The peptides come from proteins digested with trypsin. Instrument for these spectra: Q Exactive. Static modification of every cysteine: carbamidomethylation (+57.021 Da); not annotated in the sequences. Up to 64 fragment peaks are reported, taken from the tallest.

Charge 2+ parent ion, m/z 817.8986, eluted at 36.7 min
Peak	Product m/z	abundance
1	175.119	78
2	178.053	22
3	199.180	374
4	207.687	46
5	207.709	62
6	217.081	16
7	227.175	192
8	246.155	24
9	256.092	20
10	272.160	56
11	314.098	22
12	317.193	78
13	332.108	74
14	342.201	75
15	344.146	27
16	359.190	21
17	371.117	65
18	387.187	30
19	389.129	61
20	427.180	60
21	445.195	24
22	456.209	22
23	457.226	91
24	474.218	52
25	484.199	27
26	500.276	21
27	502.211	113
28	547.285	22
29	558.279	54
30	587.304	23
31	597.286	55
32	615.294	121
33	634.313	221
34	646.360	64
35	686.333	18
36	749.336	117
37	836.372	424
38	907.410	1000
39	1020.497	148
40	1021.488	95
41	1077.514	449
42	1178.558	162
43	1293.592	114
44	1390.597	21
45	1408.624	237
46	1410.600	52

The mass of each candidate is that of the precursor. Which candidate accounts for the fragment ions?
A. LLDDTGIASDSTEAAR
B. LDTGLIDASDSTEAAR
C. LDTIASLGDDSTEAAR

A, LLDDTGIASDSTEAAR.

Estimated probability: 0.99
What each peak is:
175.119  y1
199.180  a2
217.081  int DT
227.175  b2
246.155  y2
272.160  int TGI
314.098  int DDT-H2O
317.193  y3
332.108  int DDT
342.201  b3
344.146  int LDD
387.187  int DTGI
389.129  int DDTG
445.195  int LDDT
457.226  b4
547.285  y5
558.279  b5
587.304  a6
597.286  b6-H2O
615.294  b6
634.313  y6
749.336  y7
836.372  y8
907.410  y9
1020.497  y10
1077.514  y11
1178.558  y12
1293.592  y13
1390.597  y14-H2O
1408.624  y14